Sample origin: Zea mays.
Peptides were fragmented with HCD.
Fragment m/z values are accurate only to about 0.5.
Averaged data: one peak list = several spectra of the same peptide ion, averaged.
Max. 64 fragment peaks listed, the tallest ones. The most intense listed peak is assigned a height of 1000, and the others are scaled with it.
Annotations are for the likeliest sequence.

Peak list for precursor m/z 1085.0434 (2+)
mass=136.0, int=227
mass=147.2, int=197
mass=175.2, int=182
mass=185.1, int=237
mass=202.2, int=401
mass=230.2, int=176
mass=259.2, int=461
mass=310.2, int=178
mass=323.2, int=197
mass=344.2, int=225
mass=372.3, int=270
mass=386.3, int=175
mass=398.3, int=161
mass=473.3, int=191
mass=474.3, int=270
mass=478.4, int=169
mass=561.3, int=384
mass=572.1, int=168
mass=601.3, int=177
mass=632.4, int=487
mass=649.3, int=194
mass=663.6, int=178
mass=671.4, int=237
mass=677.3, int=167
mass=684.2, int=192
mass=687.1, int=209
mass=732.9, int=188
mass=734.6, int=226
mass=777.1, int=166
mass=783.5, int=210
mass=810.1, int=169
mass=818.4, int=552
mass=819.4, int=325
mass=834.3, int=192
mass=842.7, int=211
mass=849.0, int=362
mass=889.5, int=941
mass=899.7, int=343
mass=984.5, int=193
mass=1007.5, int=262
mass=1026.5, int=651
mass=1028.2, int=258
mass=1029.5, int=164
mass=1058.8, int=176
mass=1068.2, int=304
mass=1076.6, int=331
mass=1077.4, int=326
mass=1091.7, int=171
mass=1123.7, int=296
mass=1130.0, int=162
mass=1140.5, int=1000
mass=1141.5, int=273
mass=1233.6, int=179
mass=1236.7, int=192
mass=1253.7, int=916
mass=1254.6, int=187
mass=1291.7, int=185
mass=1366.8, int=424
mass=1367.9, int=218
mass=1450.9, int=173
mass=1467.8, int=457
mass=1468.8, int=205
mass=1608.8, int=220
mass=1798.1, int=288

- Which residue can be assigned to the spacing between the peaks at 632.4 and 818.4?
  The spacing comes out at 186.0. That corresponds to tryptophan (W), residue mass 186.1.

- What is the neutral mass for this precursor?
  It comes to 2168.072 Da, via (m/z − 1.00728) × 2.

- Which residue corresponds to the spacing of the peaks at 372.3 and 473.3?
  Between the peaks lies a gap of 101.0, matching threonine (T), for which the residue mass is 101.0.

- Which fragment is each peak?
  1140.5 [y10] | 889.5 [y8] | 1253.7 [y11] | 1026.5 [y9] | 818.4 [y7] | 632.4 [y6] | 259.2 [b3] | 1467.8 [y13] | 1366.8 [y12] | 202.2 [b2] | 561.3 [y5] | 849.0 [y15 2+] | 899.7 [y16 2+] | 819.4 [y7 iso1] | 1798.1 [y16] | 1141.5 [y10 iso1] | 372.3 [b4] | 474.3 [y4] | 1028.2 [y19 2+] | 185.1 [b2-NH3] | 734.6 [y13 2+] | 344.2 [a4] | 1608.8 [b15] | 1367.9 [y12 iso1] | 1468.8 [y13 iso1] | 984.5 [y18 2+] | 1236.7 [y11-NH3] | 473.3 [b5] | 1254.6 [y11 iso1] | 175.2 [y1] | 386.3 [y3-NH3] | 1029.5 [b10]

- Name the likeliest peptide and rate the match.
  NSGITTQTLLNHAWASANNR
Assignment confidence: confident, 99%

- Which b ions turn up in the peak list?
  b2, b3, b4, b5, b10 and b15.

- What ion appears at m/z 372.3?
  The ion b4 gives the peak at m/z 372.3; it corresponds to the first 4 residues (NSGI), charge 1+.